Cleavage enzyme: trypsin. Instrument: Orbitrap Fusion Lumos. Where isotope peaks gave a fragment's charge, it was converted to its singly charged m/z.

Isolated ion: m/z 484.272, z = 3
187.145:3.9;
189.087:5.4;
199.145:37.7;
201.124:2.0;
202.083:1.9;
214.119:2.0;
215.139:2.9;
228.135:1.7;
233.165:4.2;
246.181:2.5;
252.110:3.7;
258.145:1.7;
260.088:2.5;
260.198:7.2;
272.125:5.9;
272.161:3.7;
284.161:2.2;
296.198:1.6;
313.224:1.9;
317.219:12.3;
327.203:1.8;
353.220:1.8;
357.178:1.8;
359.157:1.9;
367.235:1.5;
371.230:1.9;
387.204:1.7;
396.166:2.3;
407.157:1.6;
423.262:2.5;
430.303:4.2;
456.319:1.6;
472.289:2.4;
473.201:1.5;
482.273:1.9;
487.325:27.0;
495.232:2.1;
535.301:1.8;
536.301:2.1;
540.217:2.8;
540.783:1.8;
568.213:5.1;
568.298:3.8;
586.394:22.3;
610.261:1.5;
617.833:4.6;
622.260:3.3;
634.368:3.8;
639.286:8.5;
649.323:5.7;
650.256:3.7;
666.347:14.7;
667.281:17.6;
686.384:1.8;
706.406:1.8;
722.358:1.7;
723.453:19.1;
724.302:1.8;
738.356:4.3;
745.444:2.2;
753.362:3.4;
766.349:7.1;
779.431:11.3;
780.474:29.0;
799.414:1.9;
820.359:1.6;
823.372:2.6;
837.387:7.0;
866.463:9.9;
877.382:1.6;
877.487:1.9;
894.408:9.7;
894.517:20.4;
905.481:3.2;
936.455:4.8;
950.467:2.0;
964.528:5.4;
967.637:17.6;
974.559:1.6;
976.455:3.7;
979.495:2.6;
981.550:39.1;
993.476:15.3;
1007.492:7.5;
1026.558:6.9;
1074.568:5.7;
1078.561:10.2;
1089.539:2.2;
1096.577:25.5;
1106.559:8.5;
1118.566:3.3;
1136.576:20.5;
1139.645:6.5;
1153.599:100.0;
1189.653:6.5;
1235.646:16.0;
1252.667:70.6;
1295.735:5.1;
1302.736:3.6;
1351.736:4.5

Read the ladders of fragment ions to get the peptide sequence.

The precursor at m/z 484.272, charge 3+, has a neutral mass of 1449.794 Da.

y ions read from the C-terminal end; the starting point is water plus a proton (19.018):
y2 260.198: +241.180 = a gap consistent with K + L/I
y3 317.219: +57.021 = G
y4 430.303: +113.084 = L/I
y5 487.325: +57.022 = G
y6 586.394: +99.069 = V
y7 723.453: +137.059 = H
y8 780.474: +57.021 = G
y9 894.517: +114.043 = N
y10 981.550: +87.033 = S
y11 1096.577: +115.027 = D
y12 1153.599: +57.022 = G
y13 1252.667: +99.068 = V
y14 1351.736: +99.069 = V
End of the y ladder to MH+: 99.07 = V

So far the sequence reads VVVGDSNGHVGLG<gap 241.180>, with masses in place of the unread parts. L stands for leucine or isoleucine, which have the same mass.

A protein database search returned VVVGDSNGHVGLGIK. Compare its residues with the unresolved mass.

The gap of 241.180 is IK, calculated 241.179.
The peptide's calculated mass is 1449.794 Da.

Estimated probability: 99%
Peak annotations: 199.145 b2; 202.083 internal-SN; 228.135 internal-GLG; 260.088 internal-GDS; 260.198 y2; 272.125 internal-VGD; 317.219 y3; 327.203 internal-VGLG; 359.157 internal-VGDS; 396.166 internal-SNGH; 430.303 y4; 482.273 y10-H2O 2+; 487.325 y5; 568.298 y12-H2O 2+; 586.394 y6; 617.833 y13-H2O 2+; 723.453 y7; 780.474 y8; 877.487 y9-NH3; 894.517 y9; 964.528 y10-NH3; 981.550 y10; 1078.561 y11-H2O; 1096.577 y11; 1136.576 y12-NH3; 1153.599 y12; 1235.646 y13-NH3; 1252.667 y13; 1351.736 y14